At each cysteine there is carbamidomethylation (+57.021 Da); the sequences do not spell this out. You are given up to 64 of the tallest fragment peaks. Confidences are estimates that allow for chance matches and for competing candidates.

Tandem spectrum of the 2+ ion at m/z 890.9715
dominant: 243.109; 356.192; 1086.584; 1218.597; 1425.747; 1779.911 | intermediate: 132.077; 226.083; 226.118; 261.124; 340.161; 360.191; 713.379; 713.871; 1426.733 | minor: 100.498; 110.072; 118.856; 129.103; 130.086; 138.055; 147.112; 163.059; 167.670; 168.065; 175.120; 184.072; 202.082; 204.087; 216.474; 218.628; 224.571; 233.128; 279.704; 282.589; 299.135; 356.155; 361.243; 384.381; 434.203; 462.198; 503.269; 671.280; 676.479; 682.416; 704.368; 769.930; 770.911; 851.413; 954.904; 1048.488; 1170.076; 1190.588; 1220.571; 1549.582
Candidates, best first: {"NQLPQNPHNTIYTIK": 0.90}
PTMs: none | Calculated monoisotopic mass: 1779.9268 Da | Mass error: +0.9 ppm | Explained intensity: 49% | Backbone bonds with an ion: 5 of 14 | From protein: Glucose-regulated protein 78, putative (Tb11.02.5450, Q384Q5) | Position in protein: 85-99 | Observed mass: 1779.928 Da | Stretches of unproven order: N1-Q2, P4-N6, P7-Y12, T13-I14
Peak identities: {"imm. H": 110.072, "y1-H2O+": 129.103, "y1-NH3+": 130.086, "y1+": 147.112, "b2-NH3+": 226.083, "PQ internal": 226.118, "b2+": 243.109, "PQN internal": 340.161, "b3+": 356.192, "y3+": 361.243, "y12-H2O++": 704.368, "y12++": 713.379, "y13++": 769.930, "y9+": 1086.584, "y12+": 1425.747}

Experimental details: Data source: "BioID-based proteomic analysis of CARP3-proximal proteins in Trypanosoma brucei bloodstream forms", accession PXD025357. The biological material was derived from Trypanosoma brucei. Digest: trypsin. Run on Q Exactive. Multiply charged fragments may be listed at their singly charged m/z, since the data were charge-deconvoluted.